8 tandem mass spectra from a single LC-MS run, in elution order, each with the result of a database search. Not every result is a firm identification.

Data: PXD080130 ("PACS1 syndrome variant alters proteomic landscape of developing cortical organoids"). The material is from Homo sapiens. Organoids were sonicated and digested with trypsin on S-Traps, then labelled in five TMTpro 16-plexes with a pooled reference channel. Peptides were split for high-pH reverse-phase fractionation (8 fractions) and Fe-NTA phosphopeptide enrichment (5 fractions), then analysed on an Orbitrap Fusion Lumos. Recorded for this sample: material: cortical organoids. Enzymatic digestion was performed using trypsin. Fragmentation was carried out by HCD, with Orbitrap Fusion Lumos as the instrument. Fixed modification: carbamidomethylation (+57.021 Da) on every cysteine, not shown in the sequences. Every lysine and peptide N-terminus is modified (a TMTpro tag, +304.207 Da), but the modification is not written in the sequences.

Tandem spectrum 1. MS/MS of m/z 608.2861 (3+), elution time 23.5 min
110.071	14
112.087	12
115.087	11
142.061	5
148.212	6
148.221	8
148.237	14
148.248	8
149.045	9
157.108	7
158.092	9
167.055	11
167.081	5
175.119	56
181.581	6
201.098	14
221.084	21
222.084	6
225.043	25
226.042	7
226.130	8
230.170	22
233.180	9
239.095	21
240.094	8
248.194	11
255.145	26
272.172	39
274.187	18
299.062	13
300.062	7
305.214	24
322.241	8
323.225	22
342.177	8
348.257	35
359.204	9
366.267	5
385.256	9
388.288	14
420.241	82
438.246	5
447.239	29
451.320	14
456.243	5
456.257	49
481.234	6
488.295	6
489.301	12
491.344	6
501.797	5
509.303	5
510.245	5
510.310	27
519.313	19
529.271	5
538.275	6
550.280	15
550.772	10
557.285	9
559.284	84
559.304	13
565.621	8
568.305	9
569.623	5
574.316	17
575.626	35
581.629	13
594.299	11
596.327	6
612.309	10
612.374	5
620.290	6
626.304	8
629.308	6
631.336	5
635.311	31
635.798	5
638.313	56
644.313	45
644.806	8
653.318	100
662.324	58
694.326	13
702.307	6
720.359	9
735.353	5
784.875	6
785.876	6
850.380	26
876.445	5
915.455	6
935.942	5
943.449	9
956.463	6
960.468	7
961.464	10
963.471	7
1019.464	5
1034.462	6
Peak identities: Imm-R-17 (112.087) | y1-18 (157.108) | y1-17 (158.092) | y1 (175.119) | y2-17 (255.145) | y2 (272.172) | intact tag (305.214) | y3-17 (342.177) | y3 (359.204) | b1 (420.241) | y4-18 (438.246) | y4 (456.257) | a2 (489.301) | b9^2 (557.285) | b3 (574.316) | precursor-98^3 (575.626) | y6-98 (612.309) | b11-98^2 (635.311) | y14-98^2 (653.318) | y14^2 (702.307)
Leading candidate: DPGPGGGRDSS(+79.97)PSPR (0.90) or DPGPGGGRDS(+79.97)SPSPR (0.10)

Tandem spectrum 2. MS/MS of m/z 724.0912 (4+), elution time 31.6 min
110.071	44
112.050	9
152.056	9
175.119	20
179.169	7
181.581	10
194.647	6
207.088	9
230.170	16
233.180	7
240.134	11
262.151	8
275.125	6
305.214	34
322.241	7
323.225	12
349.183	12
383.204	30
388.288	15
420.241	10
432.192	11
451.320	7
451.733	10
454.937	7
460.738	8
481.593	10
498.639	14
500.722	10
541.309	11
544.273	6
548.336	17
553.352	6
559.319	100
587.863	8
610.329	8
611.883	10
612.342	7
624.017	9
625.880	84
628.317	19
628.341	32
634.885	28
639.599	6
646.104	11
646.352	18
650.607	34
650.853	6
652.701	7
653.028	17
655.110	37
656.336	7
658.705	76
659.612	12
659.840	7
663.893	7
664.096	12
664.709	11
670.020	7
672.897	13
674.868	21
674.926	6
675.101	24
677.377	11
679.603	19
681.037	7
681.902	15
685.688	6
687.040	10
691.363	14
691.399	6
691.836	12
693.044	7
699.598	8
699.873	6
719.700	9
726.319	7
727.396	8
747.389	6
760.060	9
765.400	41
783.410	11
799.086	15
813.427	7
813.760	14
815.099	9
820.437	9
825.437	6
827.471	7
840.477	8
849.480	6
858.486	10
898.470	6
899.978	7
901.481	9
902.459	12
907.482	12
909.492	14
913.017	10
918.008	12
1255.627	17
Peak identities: Imm-H (110.071) | y1 (175.119) | b3^2 (383.204) | b4^2 (451.733) | b2-18 (610.329) | b2 (628.341) | b3-18 (747.389) | b3 (765.400) | b4 (902.459)
Leading candidate: WHHHNITYWIQNY(+79.97)SEDLPR (0.35) or WHHHNITY(+79.97)WIQNYSEDLPR (0.15) or WHHHNITYWIQNYS(+79.97)EDLPR (0.10)

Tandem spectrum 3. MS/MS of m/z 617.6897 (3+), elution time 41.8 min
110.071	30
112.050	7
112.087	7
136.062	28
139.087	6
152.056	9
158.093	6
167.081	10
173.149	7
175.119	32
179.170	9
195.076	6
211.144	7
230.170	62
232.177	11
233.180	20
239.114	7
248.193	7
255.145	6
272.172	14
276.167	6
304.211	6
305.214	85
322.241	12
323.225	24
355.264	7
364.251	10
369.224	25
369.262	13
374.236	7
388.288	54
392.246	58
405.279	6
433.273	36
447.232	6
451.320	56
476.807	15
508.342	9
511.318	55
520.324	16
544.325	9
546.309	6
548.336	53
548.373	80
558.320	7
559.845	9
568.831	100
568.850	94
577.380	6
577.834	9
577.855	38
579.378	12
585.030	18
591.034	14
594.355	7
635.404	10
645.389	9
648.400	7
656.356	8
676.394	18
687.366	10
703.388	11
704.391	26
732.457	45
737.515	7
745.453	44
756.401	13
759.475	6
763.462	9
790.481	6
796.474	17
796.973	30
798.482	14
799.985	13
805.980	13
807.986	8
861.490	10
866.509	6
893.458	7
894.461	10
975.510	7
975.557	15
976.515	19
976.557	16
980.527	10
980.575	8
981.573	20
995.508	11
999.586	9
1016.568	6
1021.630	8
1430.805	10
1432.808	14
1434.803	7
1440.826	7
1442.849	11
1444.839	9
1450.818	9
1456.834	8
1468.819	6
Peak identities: intact tag (305.214) | b1^2 (369.262) | y1 (451.320) | b3^2 (476.807) | b4-98^2 (511.318) | y2 (548.373) | b5-98^2 (559.845) | precursor-98^3 (585.030) | y3 (635.404) | y4 (732.457) | b1 (737.515) | y7-98 (1016.568) | b4-98 (1021.630)
Leading candidate: KSQS(+79.97)PSPK (0.99)

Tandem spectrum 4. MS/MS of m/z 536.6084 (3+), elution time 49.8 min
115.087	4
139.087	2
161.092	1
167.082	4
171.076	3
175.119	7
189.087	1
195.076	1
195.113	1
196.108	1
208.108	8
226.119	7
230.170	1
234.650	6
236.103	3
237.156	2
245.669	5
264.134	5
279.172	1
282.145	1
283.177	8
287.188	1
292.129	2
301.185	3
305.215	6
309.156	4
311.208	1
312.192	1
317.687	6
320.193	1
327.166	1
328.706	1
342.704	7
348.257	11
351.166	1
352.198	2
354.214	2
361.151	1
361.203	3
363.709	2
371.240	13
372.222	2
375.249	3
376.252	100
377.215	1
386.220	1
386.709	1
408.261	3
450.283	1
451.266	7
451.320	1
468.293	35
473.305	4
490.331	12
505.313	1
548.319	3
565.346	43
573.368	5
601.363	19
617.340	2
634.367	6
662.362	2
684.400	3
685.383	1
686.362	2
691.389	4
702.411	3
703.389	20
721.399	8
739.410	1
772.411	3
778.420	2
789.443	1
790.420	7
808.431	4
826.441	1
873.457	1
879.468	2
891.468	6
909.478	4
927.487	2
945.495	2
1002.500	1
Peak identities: int(TS-28) (161.092) | int(TS-18) (171.076) | y1 (175.119) | int(TS) (189.087) | int(PP) (195.113) | int(PQ) (226.119) | y4^2 (234.650) | y5^2 (283.177) | intact tag (305.215) | int(PQT-18) (309.156) | y6-98^2 (317.687) | int(PQT) (327.166) | a1 (348.257) | y3-17 (354.214) | y7-98^2 (361.203) | y3 (371.240) | b1 (376.252) | y4-18 (450.283) | y4-17 (451.266) | y4 (468.293) | b2 (473.305) | y5-17 (548.319) | y5 (565.346) | a3 (573.368) | b3 (601.363) | y6-98 (634.367) | b4-18 (684.400) | b4-17 (685.383) | b4 (702.411) | y7-98 (721.399) | b5-17 (772.411) | b5 (789.443) | y8-98 (808.431) | y9-98 (909.478) | b7-98 (945.495)
Leading candidate: APQTSSS(+79.97)PPPVR (0.98)

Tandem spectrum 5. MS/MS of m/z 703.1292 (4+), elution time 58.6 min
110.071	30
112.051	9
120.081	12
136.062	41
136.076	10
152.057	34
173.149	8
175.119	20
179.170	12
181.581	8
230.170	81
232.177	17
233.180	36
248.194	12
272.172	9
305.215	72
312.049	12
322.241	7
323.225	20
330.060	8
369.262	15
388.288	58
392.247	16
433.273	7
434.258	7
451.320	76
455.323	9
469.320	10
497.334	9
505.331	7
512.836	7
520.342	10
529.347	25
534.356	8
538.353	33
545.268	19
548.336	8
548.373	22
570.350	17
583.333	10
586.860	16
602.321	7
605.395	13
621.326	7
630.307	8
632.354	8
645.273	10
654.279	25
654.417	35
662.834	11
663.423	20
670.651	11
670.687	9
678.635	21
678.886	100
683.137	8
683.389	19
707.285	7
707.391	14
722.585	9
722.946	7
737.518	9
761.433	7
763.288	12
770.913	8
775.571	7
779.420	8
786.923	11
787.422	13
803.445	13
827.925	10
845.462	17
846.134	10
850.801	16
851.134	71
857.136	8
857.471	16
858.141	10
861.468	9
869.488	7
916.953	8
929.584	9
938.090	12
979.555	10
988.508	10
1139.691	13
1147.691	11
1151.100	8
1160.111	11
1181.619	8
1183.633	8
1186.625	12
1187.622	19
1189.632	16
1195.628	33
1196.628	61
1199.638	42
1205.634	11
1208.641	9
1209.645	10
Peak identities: intact tag (305.215) | b1^2 (369.262) | y1 (451.320) | b3^2 (469.320) | b4^2 (512.836) | y2-18 (520.342) | y4^2 (529.347) | y2 (538.353) | b5^2 (570.350) | y5^2 (586.860) | precursor-98^4 (678.635) | y7-98^2 (678.886) | b1 (737.518) | y9-98^2 (786.923) | y9-98^2 M+1 (787.422) | b10-98^2 (827.925) | b5 (1139.691)
Leading candidate: KSLSDSES(+79.97)DDSKSK (0.90) or KSLSDS(+79.97)ESDDSKSK (0.10)

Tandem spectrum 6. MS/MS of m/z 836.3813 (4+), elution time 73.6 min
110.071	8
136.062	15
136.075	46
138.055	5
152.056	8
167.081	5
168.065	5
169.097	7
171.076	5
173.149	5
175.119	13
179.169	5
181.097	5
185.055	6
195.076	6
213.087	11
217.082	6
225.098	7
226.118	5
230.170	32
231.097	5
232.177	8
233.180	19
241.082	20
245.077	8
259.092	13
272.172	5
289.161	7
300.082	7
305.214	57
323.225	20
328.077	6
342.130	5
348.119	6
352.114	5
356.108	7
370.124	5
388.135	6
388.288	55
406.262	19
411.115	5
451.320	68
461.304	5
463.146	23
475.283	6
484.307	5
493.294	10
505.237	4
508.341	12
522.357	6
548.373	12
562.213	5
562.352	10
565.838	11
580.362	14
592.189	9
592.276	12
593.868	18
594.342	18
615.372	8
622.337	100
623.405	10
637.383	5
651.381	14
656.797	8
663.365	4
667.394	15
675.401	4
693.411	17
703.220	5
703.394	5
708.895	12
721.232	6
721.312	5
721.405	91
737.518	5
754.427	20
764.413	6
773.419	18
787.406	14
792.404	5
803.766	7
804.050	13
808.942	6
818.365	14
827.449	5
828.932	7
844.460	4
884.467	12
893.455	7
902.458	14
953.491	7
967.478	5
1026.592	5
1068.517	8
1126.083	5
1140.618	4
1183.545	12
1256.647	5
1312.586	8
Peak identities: Imm-Y (136.075) | int(SE) (217.082) | int(EE-28) (231.097) | int(EE-18) (241.082) | int(DE) (245.077) | int(EE) (259.092) | intact tag (305.214) | int(EEE-18) (370.124) | int(EEE) (388.135) | b1 (406.262) | y1 (451.320) | b2-18 (475.283) | b2 (493.294) | y2-18 (562.352) | y2 (580.362) | y5^2 (593.868) | a3 (594.342) | b3 (622.337) | y6^2 (651.381) | int(DDK) (663.365) | y3 (667.394) | a4 (693.411) | b4-18 (703.394) | y7^2 (708.895) | b4 (721.405) | y4 (754.427) | y8-18^2 (764.413) | y8^2 (773.419) | int(EDDK) (792.404) | y9-18^2 (828.932) | b5 (884.467) | y10-18^2 (893.455) | y10^2 (902.458) | b6-98 (953.491) | b7-98 (1068.517) | b8-98 (1183.545) | b9-98 (1312.586)
Leading candidate: TSEVYS(+79.97)DDEEEEEDDKSSEK (0.99)

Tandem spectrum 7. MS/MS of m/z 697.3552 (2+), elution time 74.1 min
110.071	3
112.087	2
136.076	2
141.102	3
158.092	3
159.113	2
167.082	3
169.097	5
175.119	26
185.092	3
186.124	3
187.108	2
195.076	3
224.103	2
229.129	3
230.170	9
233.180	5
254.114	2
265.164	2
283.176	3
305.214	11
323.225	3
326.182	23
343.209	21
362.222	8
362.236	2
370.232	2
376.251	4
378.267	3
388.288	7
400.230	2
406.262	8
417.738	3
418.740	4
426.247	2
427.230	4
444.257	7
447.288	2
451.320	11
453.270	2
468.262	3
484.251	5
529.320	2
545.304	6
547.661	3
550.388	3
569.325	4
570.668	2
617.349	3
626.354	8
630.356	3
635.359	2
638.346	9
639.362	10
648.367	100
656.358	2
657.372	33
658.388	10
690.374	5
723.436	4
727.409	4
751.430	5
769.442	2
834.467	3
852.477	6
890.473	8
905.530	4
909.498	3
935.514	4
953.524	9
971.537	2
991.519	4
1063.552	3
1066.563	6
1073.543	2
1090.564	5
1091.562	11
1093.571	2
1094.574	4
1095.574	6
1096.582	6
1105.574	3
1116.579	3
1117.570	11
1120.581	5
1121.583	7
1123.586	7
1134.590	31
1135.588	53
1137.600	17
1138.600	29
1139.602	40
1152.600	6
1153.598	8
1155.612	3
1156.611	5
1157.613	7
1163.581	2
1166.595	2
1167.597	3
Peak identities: Imm-R-17 (112.087) | Imm-Y (136.076) | y1-17 (158.092) | y1 (175.119) | y2-17 (229.129) | intact tag (305.214) | y3-17 (326.182) | y3 (343.209) | a1 (378.267) | b1 (406.262) | y4-18 (426.247) | y4-17 (427.230) | y4 (444.257) | y5 (545.304) | b2 (569.325) | b3-98 (638.346) | precursor-98^2 (648.367) | y6 (658.388) | y7-98 (727.409) | b4-98 (751.430) | b5-98 (852.477) | y8-98 (890.473) | b6-98 (953.524)
Leading candidate: TYS(+79.97)LTTPAR (0.95)

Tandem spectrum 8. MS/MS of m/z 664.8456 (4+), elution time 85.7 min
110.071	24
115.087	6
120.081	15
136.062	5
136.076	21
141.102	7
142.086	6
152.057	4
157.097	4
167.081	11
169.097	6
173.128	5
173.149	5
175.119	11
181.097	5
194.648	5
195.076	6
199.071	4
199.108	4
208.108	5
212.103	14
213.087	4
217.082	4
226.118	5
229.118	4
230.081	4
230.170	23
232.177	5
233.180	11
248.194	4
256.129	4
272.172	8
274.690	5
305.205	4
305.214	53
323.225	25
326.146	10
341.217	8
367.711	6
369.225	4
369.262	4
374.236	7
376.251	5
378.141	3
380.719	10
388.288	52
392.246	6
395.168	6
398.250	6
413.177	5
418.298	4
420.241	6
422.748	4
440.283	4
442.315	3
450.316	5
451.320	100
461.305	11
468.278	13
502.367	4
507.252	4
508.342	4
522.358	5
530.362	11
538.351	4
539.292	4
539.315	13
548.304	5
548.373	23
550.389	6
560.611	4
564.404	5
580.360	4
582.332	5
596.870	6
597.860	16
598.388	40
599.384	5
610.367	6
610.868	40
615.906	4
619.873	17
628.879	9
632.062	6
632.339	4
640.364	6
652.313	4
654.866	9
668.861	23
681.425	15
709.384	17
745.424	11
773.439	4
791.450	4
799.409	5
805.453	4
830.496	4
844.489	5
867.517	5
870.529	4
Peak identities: Imm-F (120.081) | Imm-Y (136.076) | intact tag (305.214) | int(PNN) (326.146) | int(PNNS) (413.177) | a1 (440.283) | y1 (451.320) | b1 (468.278) | b2 (539.315) | y2 (598.388) | b6-98^2 (619.873) | b3 (640.364) | y8-17^2 (652.313) | b6^2 (668.861) | y3-64 (681.425) | b4-98 (709.384) | y3 (745.424) | y4-64 (844.489)
Leading candidate: YATS(+79.97)PKPNNSYM(+15.99)FK (0.90)